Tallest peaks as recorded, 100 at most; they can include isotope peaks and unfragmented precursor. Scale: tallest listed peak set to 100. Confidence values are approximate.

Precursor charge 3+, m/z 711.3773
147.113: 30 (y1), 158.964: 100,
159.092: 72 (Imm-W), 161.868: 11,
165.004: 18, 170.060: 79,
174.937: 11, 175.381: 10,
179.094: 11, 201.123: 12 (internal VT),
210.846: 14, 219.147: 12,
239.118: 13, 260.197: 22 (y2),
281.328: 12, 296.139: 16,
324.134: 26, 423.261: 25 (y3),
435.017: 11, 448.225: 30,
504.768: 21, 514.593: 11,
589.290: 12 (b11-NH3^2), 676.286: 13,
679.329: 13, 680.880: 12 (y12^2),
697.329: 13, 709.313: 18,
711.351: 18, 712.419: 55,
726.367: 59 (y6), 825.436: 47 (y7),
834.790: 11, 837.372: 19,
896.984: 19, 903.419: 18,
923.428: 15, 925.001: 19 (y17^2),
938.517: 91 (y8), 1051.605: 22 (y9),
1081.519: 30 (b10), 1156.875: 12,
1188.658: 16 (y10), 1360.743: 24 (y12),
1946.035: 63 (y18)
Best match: WPGGQFVTAHIIVSTDYLK (very high, 99%)
PTMs: none; Calculated monoisotopic mass: 2131.1102 Da; Share of listed intensity explained: 47%; Bonds covered: 11 of 18; From protein: ABC uptake transporter, substrate-binding protein (NVIE_024150, A0A060HND3); Position in protein: 239-257; Species: Nitrososphaera viennensis; Residues whose order the peaks leave open: G3-V7, T8-A9, S14-D16

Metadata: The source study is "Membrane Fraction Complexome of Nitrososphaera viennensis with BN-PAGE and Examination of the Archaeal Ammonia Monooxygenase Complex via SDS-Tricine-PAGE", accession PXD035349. The sample originates from Nitrososphaera viennensis EN76. Recorded for this sample: strain: EN76; material: membrane fraction; medium: freshwater medium with ammonium chloride and pyruvate; setting: continuous bioreactor culture; extract: n-dodecyl-beta-D-maltoside solubilised membrane proteins, gel bands. Digestion was done with trypsin. Measured on Q Exactive HF. The software merged each recognised isotope cluster into one peak at charge 1.